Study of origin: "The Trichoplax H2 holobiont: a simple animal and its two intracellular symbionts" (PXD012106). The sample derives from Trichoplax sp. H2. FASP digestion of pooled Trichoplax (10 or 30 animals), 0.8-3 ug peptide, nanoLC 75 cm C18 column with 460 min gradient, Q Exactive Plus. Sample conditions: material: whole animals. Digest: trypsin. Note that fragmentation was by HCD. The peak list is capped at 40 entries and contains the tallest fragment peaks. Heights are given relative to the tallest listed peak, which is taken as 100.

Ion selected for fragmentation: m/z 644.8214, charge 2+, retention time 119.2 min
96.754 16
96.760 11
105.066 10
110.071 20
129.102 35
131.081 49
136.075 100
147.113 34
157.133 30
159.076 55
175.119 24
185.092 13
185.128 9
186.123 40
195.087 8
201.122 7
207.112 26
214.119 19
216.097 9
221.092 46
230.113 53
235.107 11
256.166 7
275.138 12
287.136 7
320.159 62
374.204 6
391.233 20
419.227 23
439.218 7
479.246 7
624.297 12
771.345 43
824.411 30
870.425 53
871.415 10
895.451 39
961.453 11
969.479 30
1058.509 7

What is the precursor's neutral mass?
1287.628 Da; that is (m/z − 1.00728) times 2.

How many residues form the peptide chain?
12 residues in total.

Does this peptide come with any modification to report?
Nope.

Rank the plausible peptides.
YGVVVYESSTGK
Certainty: 90%

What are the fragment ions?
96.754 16 unknown
96.760 11 unknown
105.066 10 unknown
110.071 20 unknown
129.102 35 y1-H2O
131.081 49 TG-CO internal
136.075 100 imm(Y)
147.113 34 y1
157.133 30 unknown
159.076 55 TG internal
175.119 24 unknown
185.092 13 unknown
185.128 9 unknown
186.123 40 y2-H2O
195.087 8 unknown
201.122 7 unknown
207.112 26 unknown
214.119 19 unknown
216.097 9 unknown
221.092 46 b2
230.113 53 unknown
235.107 11 unknown
256.166 7 GVV internal
275.138 12 unknown
287.136 7 unknown
320.159 62 b3
374.204 6 y4-H2O
391.233 20 a4
419.227 23 b4
439.218 7 unknown
479.246 7 y5
624.297 12 unknown
771.345 43 y7
824.411 30 unknown
870.425 53 y8
871.415 10 unknown
895.451 39 unknown
961.453 11 unknown
969.479 30 y9
1058.509 7 unknown

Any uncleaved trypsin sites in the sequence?
Missed sites: 0.

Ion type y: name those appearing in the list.
y1, y5, y7, y8 and y9.

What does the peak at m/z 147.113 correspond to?
Identity of m/z 147.113: y1 - the last residue (K), charge 1+.